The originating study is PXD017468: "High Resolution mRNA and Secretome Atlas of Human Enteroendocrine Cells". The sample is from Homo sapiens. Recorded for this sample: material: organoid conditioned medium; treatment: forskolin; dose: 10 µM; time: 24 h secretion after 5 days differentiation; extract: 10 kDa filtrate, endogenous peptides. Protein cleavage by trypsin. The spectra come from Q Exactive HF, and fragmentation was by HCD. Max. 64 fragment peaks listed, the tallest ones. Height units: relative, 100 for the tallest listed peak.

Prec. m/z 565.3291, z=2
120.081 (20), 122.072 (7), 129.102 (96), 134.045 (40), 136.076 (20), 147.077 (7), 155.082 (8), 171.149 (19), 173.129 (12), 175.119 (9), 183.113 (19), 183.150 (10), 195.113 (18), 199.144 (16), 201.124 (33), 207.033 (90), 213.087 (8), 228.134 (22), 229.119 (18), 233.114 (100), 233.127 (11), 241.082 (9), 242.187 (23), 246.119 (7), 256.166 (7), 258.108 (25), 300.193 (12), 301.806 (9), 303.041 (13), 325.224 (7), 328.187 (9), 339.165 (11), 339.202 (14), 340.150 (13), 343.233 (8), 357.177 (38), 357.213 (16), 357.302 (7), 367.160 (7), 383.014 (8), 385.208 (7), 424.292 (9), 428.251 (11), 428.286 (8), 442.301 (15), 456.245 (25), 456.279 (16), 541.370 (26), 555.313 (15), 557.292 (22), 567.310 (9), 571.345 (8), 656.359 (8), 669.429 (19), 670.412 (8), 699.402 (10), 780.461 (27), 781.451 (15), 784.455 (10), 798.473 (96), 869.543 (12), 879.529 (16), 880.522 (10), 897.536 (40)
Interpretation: IKTVVQEVVD
Reliability: almost certain
Formula: C50H88N12O17
Monoisotopic mass: 1128.6390 Da
Intensity explained: 45%
Protein's organism: Homo sapiens
Precursor neutral mass: 1128.644 Da
Peptide ends: one end was not made by the enzyme
Order not fixed by the main ion series: I1-K2
Identified fragments:
- y1, 134.045
- y2, 233.114
- b2, 242.187
- internal-TVV, 300.193
- b3-18, 325.224
- internal-EVV, 328.187
- internal-VQE-18, 339.165
- b3, 343.233
- internal-VQE, 357.177
- b4-18, 424.292
- internal-TVVQ, 428.251
- internal-KTVV, 428.286
- b4, 442.301
- internal-VVQE, 456.245
- b5, 541.370
- b6, 669.429
- b7-18, 780.461
- b7-17, 781.451
- b7, 798.473
- a8, 869.543
- b8-18, 879.529
- b8-17, 880.522
- b8, 897.536